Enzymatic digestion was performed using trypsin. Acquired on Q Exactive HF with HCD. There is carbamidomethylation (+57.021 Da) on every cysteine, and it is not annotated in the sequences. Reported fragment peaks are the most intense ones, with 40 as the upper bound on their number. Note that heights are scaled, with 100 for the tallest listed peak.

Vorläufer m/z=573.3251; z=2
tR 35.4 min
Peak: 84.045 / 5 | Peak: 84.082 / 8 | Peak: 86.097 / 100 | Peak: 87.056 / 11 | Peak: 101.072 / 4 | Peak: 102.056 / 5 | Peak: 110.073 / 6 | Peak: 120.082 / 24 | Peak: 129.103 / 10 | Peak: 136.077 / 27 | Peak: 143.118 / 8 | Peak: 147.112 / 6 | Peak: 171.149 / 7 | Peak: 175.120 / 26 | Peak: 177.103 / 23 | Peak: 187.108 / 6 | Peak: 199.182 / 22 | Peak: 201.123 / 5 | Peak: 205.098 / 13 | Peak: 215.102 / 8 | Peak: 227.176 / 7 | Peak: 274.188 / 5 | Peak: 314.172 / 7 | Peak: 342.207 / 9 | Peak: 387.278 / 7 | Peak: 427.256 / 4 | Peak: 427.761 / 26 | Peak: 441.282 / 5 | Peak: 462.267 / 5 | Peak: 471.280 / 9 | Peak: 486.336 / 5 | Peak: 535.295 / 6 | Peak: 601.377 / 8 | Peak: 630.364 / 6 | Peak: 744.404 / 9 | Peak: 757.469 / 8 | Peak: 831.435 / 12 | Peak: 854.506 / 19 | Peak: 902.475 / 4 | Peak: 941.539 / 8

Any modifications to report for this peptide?
Yes, modified as follows: formylation on K5.

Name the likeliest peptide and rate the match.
{"GFSPK[+27.9949]DVLVR": "fairly confident, 90%"}

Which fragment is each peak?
[(86.097, "immonium L/I"), (175.120, "y1"), (427.761, "y7²⁺"), (120.082, "immonium F"), (177.103, "a2"), (854.506, "y7"), (205.098, "b2"), (471.280, "y8²⁺"), (215.102, "DV internal"), (601.377, "y5"), (941.539, "y8"), (757.469, "y6"), (387.278, "y3"), (187.108, "DV-CO internal"), (462.267, "y8-H2O²⁺"), (486.336, "y4"), (274.188, "y2"), (427.256, "DVLV internal")]

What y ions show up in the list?
y1, y2, y3, y4, y5, y6, y7 and y8.

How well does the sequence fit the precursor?
theoretical_mz=573.3193; error=+10.1 ppm.